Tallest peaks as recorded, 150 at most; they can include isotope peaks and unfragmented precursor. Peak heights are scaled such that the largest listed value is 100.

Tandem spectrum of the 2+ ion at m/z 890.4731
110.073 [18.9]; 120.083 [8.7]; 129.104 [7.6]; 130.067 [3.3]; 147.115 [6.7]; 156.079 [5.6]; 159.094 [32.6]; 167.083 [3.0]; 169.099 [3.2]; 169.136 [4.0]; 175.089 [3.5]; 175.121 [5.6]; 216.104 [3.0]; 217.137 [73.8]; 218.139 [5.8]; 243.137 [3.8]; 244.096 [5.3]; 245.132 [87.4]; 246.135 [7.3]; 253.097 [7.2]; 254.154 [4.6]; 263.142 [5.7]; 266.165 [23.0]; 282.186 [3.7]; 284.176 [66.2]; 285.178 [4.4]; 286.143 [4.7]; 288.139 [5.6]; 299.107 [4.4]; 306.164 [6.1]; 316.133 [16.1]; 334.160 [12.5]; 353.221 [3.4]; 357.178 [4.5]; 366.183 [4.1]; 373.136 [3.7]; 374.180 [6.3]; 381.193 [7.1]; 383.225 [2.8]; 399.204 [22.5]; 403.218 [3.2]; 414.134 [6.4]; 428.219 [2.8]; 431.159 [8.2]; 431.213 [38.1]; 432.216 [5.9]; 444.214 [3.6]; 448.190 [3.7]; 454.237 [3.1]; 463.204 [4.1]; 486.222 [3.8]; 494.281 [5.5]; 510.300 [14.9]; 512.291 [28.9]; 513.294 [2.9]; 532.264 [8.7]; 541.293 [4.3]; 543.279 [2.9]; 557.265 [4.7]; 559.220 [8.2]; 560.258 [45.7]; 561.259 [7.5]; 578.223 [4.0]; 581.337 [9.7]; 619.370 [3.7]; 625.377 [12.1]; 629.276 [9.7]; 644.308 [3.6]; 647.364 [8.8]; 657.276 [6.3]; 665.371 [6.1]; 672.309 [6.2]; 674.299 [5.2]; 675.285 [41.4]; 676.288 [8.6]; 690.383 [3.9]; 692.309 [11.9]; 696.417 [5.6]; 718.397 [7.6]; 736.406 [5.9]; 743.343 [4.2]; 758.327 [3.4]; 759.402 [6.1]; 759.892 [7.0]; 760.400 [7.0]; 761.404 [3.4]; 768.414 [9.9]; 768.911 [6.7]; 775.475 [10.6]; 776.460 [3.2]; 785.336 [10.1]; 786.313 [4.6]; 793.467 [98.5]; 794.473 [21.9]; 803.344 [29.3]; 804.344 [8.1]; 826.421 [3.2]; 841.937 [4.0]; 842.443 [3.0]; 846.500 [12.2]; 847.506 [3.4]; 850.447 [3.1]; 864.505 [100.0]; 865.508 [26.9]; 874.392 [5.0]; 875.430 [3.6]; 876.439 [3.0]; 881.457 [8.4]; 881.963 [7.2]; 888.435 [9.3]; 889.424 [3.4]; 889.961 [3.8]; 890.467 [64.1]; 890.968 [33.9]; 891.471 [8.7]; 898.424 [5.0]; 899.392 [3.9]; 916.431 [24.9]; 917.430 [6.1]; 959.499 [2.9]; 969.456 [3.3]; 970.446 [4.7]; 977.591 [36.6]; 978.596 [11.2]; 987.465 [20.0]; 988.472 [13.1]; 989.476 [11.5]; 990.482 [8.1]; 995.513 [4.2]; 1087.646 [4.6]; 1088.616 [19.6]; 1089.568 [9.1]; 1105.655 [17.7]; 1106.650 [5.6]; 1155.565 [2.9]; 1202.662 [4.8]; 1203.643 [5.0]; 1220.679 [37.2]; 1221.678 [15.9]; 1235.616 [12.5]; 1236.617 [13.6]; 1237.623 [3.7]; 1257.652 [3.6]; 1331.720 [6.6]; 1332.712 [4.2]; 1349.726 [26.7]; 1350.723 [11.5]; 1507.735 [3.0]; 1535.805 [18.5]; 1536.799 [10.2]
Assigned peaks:
- 147.12: y1 +K
- 284.18: y2 +H
- 399.20: y3 +D
- 512.29: y4 +L
- 625.38: y5 +I
- 696.42: y6 +A
- 793.47: y7 +P
- 864.51: y8 +A
- 977.59: y9 +I
- 1105.66: y10 +Q
- 1220.68: y11 +D
- 1349.73: y12 +E
- 1535.81: y13 +W
- 841.94: y14++ +F
- 245.13: b2 +PF
- 431.21: b3 +W
- 560.26: b4 +E
- 675.29: b5 +D
- 803.34: b6 +Q
- 916.43: b7 +I
- 987.47: b8 +A
- 1155.57: b10 +PA
- 129.10: y1-H2O
- 266.17: y2-H2O
- 381.19: y3-H2O
- 494.28: y4-H2O
- 846.50: y8-H2O
- 1087.65: y10-H2O
- 1088.62: y10-NH3
- 1202.66: y11-H2O
- 1203.64: y11-NH3
- 1331.72: y12-H2O
- 759.40: y13-H2O++
- 759.89: y13-NH3++
- 657.28: b5-H2O
- 785.34: b6-H2O
- 786.31: b6-NH3
- 898.42: b7-H2O
- 969.46: b8-H2O
- 970.45: b8-NH3
- 217.14: a2
- 403.22: a3
- 532.26: a4
- 888.44: a7
- 881.46: prec-H2O++
- 890.47: prec++
- 169.10: int(AP)
- 244.10: int(DQ)
- 253.10: int(DH)
- 282.19: int(IAP)
- 288.14: int(WE-CO)
- 306.16: int(FW-CO)
- 316.13: int(WE)
- 334.16: int(FW)
- 353.22: int(IAPA)
- 366.18: int(LDH)
- 428.22: int(DQIA)
- 431.16: int(WED)
- 463.20: int(FWE)
- 510.30: int(PAILD)
- 559.22: int(WEDQ)
- 647.36: int(PAILDH)
- 110.07: imm H
- 120.08: imm F
- 159.09: imm W
- 218.14: a2 isotope
- 246.14: b2 isotope
- 285.18: y2 isotope
- 432.22: b3 isotope
- 513.29: y4 isotope
- 561.26: b4 isotope
- 676.29: b5 isotope
- 760.40: y13-NH3++ isotope
- 794.47: y7 isotope
- 804.34: b6 isotope
- 842.44: y14++ isotope
- 847.51: y8-H2O isotope
- 865.51: y8 isotope
- 881.96: prec-H2O++ isotope
- 890.97: prec++ isotope
- 891.47: prec++ 2nd isotope
- 917.43: b7 isotope
- 978.60: y9 isotope
- 988.47: b8 isotope
- 989.48: b8 2nd isotope
- 990.48: b8 3rd isotope
- 1106.65: y10 isotope
- 1221.68: y11 isotope
- 1332.71: y12-H2O isotope
- 1350.72: y12 isotope
- 1536.80: y13 isotope
Putative peptide: PFWEDQIAPAILDHK (prob. 0.99)
Molecular formula: C84H122N20O23 | Calculated monoisotopic mass: 1778.8992 Da | Precursor mass error: +18.2 ppm | Share of listed intensity explained: 83% | Backbone bonds with an ion: 14 of 14 | From protein: 2,3-bisphosphoglycerate-dependent phosphoglycerate mutase (gpmA, A0A2R8A334) | Position in protein: 160-174 | Taxon: Carnobacterium divergens | Observed mass: 1778.932 Da | Peptide ends: one end was not made by the enzyme

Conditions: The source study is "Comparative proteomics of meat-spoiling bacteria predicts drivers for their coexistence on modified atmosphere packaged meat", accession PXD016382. Sample details: material: bacterial cells; medium: meat simulation medium; time: exponential growth phase. Digestion was done with trypsin. Acquisition details: instrument Q Exactive HF-X, fragmentation HCD.